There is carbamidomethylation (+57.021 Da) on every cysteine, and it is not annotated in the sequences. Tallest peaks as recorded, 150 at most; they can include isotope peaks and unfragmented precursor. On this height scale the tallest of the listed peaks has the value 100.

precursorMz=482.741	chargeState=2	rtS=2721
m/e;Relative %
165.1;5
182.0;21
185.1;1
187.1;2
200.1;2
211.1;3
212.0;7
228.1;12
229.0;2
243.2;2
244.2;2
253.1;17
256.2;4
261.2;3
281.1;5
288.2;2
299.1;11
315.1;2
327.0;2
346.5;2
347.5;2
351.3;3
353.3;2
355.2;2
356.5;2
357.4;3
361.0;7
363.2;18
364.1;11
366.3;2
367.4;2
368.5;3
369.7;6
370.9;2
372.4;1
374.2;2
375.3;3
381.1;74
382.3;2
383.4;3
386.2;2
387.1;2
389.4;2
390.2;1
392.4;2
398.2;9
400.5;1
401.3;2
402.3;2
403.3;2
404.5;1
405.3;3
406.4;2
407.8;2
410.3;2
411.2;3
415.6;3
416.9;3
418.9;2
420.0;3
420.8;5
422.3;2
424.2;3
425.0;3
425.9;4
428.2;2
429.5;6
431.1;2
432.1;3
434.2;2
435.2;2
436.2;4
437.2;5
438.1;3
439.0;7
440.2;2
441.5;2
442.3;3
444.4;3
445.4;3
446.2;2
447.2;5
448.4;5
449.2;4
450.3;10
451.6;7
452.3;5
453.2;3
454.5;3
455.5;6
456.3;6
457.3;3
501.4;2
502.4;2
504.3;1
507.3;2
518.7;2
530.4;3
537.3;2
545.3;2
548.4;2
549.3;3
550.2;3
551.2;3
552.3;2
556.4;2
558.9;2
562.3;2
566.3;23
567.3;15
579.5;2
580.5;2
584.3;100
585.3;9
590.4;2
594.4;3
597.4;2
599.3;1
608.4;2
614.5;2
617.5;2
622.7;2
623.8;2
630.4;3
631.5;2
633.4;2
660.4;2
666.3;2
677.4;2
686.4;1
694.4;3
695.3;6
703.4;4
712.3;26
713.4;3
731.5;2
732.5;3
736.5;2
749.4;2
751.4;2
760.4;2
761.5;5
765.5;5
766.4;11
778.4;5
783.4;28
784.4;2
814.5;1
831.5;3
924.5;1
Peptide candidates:
  VSPNSVQAY, secure, 99%
Modifications: none | Monoisotopic mass: 963.4662 Da | Share of listed intensity explained: 48% | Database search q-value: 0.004 | From protein: L-lactate dehydrogenase (ldh, P0C0J2) | Protein's organism: Mesomycoplasma hyopneumoniae | Observed mass: 963.467 Da
Peaks accounted for:
y1: 182.0
b2: 187.1
y2: 253.1
a3: 256.2
y3-H2O: 363.2
y3: 381.1
y3 iso1: 382.3
b4: 398.2
y5-H2O: 549.3
b6-H2O: 566.3
b6: 584.3
b6 iso1: 585.3
b7-H2O: 694.4
b7-NH3: 695.3
b7: 712.3
b7 iso1: 713.4
b8-NH3: 766.4
y7: 778.4
b8: 783.4
b8 iso1: 784.4

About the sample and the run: The study's record names Mesomycoplasma hyopneumoniae 232 and Mycoplasma feriruminatoris. The sample: strain: 232; material: cells; medium: Hayflick medium without glucose with 0.5% sodium pyruvate; time: 48 h growth. enzyme=trypsin. Setup: LTQ Orbitrap Velos, CID. Low-resolution MS/MS; allow 0.5 m/z on fragment masses.